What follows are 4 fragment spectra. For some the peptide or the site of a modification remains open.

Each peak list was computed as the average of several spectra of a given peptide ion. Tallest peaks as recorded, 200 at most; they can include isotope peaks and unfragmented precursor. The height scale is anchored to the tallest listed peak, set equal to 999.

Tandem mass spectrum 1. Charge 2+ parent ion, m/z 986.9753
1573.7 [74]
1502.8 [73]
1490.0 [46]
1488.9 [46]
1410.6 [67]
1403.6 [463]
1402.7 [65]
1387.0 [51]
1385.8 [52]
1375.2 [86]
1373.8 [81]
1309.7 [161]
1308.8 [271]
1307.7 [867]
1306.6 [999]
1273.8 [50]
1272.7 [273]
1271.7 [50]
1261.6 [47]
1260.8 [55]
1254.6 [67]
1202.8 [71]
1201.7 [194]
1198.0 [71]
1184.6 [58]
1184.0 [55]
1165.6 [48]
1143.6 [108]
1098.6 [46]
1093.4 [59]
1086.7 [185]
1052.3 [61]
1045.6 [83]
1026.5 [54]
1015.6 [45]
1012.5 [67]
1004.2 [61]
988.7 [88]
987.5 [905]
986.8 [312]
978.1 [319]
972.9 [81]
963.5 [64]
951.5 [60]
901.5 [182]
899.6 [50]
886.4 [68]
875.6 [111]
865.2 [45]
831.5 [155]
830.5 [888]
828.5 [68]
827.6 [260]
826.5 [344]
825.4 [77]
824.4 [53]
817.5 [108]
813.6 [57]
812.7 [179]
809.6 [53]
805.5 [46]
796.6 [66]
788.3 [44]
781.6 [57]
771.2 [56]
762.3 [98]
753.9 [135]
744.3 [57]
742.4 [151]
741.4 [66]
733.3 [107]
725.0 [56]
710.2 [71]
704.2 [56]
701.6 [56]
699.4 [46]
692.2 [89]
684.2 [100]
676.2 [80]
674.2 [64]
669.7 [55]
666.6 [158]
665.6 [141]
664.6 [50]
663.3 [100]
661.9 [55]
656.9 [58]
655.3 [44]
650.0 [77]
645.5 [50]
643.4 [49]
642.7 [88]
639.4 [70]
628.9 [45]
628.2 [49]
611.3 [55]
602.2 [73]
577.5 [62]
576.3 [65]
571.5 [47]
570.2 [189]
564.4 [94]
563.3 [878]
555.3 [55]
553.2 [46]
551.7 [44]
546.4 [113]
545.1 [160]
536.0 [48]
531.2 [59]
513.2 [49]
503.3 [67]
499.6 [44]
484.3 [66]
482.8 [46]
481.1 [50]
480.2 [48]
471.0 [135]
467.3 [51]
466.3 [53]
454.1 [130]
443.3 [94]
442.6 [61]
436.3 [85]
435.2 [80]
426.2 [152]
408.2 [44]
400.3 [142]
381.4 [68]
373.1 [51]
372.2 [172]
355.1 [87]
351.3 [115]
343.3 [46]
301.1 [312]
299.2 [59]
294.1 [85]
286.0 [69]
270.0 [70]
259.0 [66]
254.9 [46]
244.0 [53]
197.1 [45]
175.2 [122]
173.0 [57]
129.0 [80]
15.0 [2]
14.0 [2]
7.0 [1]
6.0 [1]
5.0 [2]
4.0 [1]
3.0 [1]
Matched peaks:
y3 +GFK: 351.3
y4 +N(deam): 466.3
y5 +P: 563.3
y7 +GL: 733.3
y8 +P: 830.5
y9 +A: 901.5
y11 +GQ: 1086.7
y12 +N(deam): 1201.7
y13 +A: 1272.7
y14 +M: 1403.6
y15 +V: 1502.8
y16 +A: 1573.7
b2 +GD: 173.0
b3 +Q: 301.1
b4 +V: 400.3
b6 +AV: 570.2
b12: 1143.6
b15 +PGL: 1410.6
y1-H2O: 129.0
y5-NH3: 546.4
y10-NH3: 1012.5
y12-NH3: 1184.6
y13-H2O: 1254.6
b5-NH3: 454.1
a4: 372.2
a5: 443.3
a8: 744.3
precursor-H2O++: 978.1
y5 isotope: 564.4
y8 isotope: 831.5
y12 isotope: 1202.8
y13 isotope: 1273.8
Call: GDQVAVMAN(deam)GQAPGLPN(deam)GFK (confidence 0.99)
Modifications: deamidation on N9 and deamidation on N17
Theoretical neutral mass: 1971.9360 Da

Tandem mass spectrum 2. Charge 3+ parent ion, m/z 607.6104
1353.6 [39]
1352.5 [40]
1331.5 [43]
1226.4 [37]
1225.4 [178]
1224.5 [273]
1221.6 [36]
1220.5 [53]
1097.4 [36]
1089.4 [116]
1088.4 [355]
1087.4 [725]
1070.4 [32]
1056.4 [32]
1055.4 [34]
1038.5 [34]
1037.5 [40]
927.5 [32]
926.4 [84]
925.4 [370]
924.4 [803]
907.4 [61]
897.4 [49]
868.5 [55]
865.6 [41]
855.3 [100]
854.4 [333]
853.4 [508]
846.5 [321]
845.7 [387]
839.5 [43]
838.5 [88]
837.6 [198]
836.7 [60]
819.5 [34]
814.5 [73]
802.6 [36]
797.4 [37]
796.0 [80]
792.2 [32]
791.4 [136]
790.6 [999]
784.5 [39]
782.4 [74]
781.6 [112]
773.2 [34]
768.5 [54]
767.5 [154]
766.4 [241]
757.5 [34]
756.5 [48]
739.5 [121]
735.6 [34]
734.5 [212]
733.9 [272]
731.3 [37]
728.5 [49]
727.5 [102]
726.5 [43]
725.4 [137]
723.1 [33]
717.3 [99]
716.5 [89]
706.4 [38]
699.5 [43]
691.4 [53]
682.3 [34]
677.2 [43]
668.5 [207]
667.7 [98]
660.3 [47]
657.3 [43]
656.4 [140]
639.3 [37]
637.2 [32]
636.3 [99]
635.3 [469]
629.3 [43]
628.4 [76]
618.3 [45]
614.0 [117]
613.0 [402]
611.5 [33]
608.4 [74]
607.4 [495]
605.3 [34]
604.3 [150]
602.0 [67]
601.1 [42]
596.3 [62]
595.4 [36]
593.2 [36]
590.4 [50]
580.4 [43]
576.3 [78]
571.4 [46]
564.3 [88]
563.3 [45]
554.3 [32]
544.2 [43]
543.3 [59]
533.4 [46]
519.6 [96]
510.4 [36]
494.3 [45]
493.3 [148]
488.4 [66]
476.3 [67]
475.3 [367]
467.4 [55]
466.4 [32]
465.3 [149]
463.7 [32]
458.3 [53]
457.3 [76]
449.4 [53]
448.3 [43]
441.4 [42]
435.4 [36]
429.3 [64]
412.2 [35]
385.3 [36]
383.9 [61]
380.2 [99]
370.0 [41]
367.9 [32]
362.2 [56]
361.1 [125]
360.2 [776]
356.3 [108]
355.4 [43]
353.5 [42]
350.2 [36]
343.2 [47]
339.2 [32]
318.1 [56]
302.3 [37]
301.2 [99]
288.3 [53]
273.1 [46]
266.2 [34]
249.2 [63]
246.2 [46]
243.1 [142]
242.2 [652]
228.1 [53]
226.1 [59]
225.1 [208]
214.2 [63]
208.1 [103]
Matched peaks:
y2 +AR: 246.2
y3 +N: 360.2
y4 +N(deam): 475.3
y5 +C(cam): 635.3
y6 +M: 766.4
y7 +S: 853.4
y8 +A: 924.4
y9 +Y: 1087.4
y10 +H: 1224.5
y10++: 613.0
y11 +Q: 1352.5
y12++ +N: 733.9
y13++ +I: 790.6
b2 +LQ: 242.2
b7: 897.4
y3-NH3: 343.2
y5-NH3: 618.3
y13-H2O++: 781.6
b2-NH3: 225.1
b6-NH3: 717.3
y3 isotope: 361.1
y4 isotope: 476.3
y5 isotope: 636.3
y6 isotope: 767.5
y8 isotope: 925.4
y9 isotope: 1088.4
y10 isotope: 1225.4
y11 isotope: 1353.6
Call: LQINQHYASMC(cam)N(deam)NAR (confidence 0.70) or LQINQHYASMC(cam)NN(deam)AR (confidence 0.30)
These differ only in where the modification sits.

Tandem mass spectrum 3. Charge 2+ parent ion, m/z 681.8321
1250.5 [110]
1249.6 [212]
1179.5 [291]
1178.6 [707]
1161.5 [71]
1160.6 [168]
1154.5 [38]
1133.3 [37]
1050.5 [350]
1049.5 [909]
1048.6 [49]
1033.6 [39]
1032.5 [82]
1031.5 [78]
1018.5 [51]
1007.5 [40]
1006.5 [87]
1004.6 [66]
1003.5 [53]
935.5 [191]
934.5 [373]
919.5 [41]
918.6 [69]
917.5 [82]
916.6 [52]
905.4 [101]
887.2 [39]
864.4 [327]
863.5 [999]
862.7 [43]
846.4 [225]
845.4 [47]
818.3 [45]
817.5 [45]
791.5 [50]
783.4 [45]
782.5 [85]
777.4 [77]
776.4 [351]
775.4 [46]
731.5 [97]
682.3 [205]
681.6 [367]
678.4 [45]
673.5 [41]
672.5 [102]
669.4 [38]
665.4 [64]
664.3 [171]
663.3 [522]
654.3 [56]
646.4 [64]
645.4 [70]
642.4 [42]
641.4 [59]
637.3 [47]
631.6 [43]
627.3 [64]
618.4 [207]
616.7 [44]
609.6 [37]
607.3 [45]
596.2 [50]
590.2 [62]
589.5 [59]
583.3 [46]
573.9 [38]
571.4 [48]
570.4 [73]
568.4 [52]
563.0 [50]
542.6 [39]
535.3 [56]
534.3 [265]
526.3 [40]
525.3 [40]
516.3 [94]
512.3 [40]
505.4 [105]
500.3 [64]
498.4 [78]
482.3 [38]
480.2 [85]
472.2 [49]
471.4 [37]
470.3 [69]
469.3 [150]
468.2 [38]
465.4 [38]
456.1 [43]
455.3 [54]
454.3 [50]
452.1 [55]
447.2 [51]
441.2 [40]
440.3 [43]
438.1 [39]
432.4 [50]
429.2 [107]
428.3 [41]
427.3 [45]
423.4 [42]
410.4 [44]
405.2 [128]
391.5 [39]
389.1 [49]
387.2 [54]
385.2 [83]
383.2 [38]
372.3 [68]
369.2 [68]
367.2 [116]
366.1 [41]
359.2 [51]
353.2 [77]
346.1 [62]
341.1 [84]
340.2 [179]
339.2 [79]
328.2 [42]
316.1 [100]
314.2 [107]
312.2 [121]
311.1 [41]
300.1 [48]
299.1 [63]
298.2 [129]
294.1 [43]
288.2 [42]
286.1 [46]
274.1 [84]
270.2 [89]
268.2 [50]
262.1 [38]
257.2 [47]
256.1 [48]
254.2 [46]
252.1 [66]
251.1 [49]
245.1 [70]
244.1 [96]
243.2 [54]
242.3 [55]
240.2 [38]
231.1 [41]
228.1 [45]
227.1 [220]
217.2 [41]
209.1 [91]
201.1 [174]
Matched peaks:
y2 +VR: 274.1
y3 +M: 405.2
y4 +E: 534.3
y5 +E: 663.3
y6 +L: 776.4
y7 +S: 863.5
y8 +A: 934.5
y9 +N(deam): 1049.5
y10 +E: 1178.6
y11 +A: 1249.6
b3 +LAE: 314.2
b4 +N(deam): 429.2
b5 +A: 500.3
y5-H2O: 645.4
y7-NH3: 846.4
y8-NH3: 917.5
y9-H2O: 1031.5
y9-NH3: 1032.5
b5-H2O: 482.3
a5: 472.2
y4-H2O or y9-H2O++: 516.3
y10-H2O or a11: 1160.6
y4 isotope: 535.3
y5 isotope: 664.3
y6 isotope: 777.4
y7 isotope: 864.4
y8 isotope: 935.5
y9-NH3 isotope: 1033.6
y9 isotope: 1050.5
y10 isotope: 1179.5
y11 isotope: 1250.5
Call: LAEN(deam)ASLEEMVR (confidence 0.99)
Modifications: deamidation on N4
Theoretical neutral mass: 1361.6497 Da

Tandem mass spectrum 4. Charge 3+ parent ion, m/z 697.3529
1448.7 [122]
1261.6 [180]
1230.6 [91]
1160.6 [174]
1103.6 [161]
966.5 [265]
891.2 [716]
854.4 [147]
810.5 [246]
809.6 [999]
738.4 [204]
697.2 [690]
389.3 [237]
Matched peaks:
y3 +LEK: 389.3
y6 +YAD: 738.4
y8 +ID: 966.5
y9 +H: 1103.6
y10 +G: 1160.6
y11 +T: 1261.6
y15++: 809.6
y16++ +Y: 891.2
Call: IVPYGIDATGHIDYADLEK (confidence 0.90)
Modifications: none
Theoretical neutral mass: 2089.0368 Da

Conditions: The sample under study is from Escherichia coli. Fragmentation was done with HCD. Fragment masses are of low resolution, good to about 0.5 m/z.